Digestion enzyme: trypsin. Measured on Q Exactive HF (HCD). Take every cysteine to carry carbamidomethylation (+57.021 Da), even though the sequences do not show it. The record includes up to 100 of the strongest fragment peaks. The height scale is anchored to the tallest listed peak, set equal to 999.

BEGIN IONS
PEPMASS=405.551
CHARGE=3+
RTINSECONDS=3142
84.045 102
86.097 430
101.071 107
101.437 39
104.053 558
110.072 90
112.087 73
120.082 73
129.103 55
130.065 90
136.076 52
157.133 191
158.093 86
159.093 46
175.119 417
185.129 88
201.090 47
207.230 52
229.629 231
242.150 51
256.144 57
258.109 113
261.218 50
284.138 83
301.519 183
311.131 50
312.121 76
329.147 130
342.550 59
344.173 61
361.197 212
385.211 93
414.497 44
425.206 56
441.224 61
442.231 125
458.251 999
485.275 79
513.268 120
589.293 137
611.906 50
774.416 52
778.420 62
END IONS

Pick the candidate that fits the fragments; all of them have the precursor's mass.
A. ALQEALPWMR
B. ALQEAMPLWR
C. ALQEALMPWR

Final answer: C, ALQEALMPWR.

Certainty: near certain
Ion assignments:
175.119 → y1 +R
361.197 → y2 +W
458.251 → y3 +P
229.629 → y3^2
589.293 → y4 +M
185.129 → b2 +AL
442.231 → b4 +QE
513.268 → b5 +A
158.093 → y1-NH3
344.173 → y2-NH3
441.224 → y3-NH3
425.206 → b4-NH3
157.133 → a2
485.275 → a5
242.150 → internal-LQ
256.144 → internal-PW-CO
258.109 → internal-QE
284.138 → internal-PW
329.147 → internal-QEA
84.045 → E-H2O immonium
86.097 → L/I immonium
101.071 → Q immonium
104.053 → M immonium
112.087 → R-NH3 immonium
159.093 → W immonium